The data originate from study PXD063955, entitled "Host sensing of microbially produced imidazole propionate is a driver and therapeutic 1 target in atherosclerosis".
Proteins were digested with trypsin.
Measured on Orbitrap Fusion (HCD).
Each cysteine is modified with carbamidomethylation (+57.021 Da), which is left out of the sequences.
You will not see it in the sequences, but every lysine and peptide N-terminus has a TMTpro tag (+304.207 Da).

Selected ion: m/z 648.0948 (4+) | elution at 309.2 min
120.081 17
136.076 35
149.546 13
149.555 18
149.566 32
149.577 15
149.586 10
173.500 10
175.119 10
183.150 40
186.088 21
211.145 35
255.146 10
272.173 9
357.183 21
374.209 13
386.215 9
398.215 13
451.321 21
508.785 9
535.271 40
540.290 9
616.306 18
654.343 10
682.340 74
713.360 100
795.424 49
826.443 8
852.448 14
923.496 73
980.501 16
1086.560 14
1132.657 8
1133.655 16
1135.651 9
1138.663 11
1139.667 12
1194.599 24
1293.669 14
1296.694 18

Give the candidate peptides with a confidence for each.
1. DDFLGQVDVPLYPLPTENPR	0.99

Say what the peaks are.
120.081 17 immonium F
136.076 35 immonium Y
149.546 13 n/a
149.555 18 n/a
149.566 32 n/a
149.577 15 n/a
149.586 10 n/a
173.500 10 n/a
175.119 10 y1
183.150 40 int(PL-CO)
186.088 21 int(GQ)
211.145 35 int(PL)
255.146 10 y2-NH3
272.173 9 y2
357.183 21 y6++
374.209 13 int(PLY)
386.215 9 y3
398.215 13 n/a
451.321 21 n/a
508.785 9 n/a
535.271 40 b2
540.290 9 n/a
616.306 18 y5
654.343 10 a3
682.340 74 b3
713.360 100 y6
795.424 49 b4
826.443 8 y7
852.448 14 b5
923.496 73 y8
980.501 16 b6
1086.560 14 y9
1132.657 8 n/a
1133.655 16 n/a
1135.651 9 n/a
1138.663 11 n/a
1139.667 12 n/a
1194.599 24 b8
1293.669 14 b9
1296.694 18 y11

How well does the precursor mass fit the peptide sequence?
Using the theoretical m/z of 648.0935, one obtains an error of +2.1 ppm.